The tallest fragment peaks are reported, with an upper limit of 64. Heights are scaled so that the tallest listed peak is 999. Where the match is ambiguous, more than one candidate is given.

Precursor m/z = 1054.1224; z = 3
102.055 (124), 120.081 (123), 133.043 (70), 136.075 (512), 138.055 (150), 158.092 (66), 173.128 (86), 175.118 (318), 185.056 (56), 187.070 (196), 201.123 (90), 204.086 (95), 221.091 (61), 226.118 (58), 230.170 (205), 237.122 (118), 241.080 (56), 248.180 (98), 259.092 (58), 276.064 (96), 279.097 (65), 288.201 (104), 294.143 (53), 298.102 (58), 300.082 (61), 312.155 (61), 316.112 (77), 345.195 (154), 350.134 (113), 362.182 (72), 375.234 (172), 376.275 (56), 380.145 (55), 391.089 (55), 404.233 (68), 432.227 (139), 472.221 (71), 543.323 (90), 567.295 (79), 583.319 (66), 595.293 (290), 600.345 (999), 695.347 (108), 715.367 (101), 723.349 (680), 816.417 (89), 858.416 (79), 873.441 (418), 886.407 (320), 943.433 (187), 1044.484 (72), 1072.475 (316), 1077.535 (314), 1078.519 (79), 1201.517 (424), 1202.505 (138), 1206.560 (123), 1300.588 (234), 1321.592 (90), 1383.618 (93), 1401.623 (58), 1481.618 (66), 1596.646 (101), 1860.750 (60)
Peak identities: 175.118 [y1], 288.201 [y2], 375.234 [y3], 543.323 [y5], 600.345 [y6], 715.367 [y7], 816.417 [y8], 873.441 [y9], 1077.535 [y11], 1206.560 [y12], 1321.592 [y13], 1481.618 [y14], 1596.646 [y15], 1860.750 [y17], 345.195 [b1], 432.227 [b2], 595.293 [b3], 723.349 [b4], 886.407 [b5], 943.433 [b6], 1072.475 [b7], 1201.517 [b8], 1300.588 [b9], 1401.623 [b10], 158.092 [y1-17], 583.319 [y6-17], 1383.618 [b10-18], 404.233 [a2], 567.295 [a3], 858.416 [a5], 1044.484 [a7], 173.128 [int(VT-28)], 187.070 [int(GE)], 201.123 [int(VT)], 221.091 [int(YG)], 226.118 [int(GPA)], 241.080 [int(EE-18)], 259.092 [int(EE)], 276.064 [int(DC[Carbamidomethyl])], 279.097 [int(YD)], 298.102 [int(GEE-18)], 316.112 [int(GEE)], 350.134 [int(YGE)], 380.145 [int(TYD)], 391.089 [int(DC[Carbamidomethyl]D)], 102.055 [Imm-E], 120.081 [Imm-F], 133.043 [Imm-C(cam)], 136.075 [Imm-Y], 230.170 [cleaved tag]
Proposed peptide: [TMT6plex]-DSYQYGEEVTYDC[Carbamidomethyl]DEGFGTDGPASIR, probability 99%
Modifications: a TMT 6/10/11-plex tag on the N-terminus and carbamidomethylation on C13
Molecular formula: C132[13C]4H195N32[15N]O52S
Bond coverage: 23 of 25
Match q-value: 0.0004
Residues whose order the peaks leave open: G16-F17, P22-A23

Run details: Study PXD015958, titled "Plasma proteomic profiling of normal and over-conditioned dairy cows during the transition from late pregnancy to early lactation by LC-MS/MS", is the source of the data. The sample was prepared from Bos taurus. Experimental condition: strain: Holstein; material: blood plasma. Digestion protease: trypsin. Acquired on Q Exactive Plus.